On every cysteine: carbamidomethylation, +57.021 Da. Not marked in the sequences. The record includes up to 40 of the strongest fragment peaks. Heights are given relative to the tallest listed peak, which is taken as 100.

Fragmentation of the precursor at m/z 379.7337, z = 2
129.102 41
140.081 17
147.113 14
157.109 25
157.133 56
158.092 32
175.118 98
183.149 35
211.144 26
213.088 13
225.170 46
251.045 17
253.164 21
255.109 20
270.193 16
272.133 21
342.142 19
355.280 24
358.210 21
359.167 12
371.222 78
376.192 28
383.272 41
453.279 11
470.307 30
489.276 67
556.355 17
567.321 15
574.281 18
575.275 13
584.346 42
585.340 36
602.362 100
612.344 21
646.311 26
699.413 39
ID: RLLGSGR (65%); IRLSGGR (20%)
More than one sequence is compatible with the scan.
Annotated peaks for the first candidate:
129.102 41 none
140.081 17 none
147.113 14 none
157.109 25 y1-H2O
157.133 56 none
158.092 32 y1-NH3
175.118 98 y1
183.149 35 none
211.144 26 none
213.088 13 none
225.170 46 none
251.045 17 none
253.164 21 b2-NH3
255.109 20 none
270.193 16 b2
272.133 21 none
342.142 19 none
355.280 24 a3
358.210 21 none
359.167 12 y4-NH3
371.222 78 p-NH3++
376.192 28 y4
383.272 41 b3
453.279 11 none
470.307 30 none
489.276 67 y5
556.355 17 a6
567.321 15 b6-NH3
574.281 18 none
575.275 13 none
584.346 42 b6
585.340 36 y6-NH3
602.362 100 y6
612.344 21 none
646.311 26 none
699.413 39 none

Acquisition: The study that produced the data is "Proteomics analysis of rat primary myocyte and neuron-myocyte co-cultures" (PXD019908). Sample: Rattus norvegicus. Proteolysis: trypsin. Run on Q Exactive.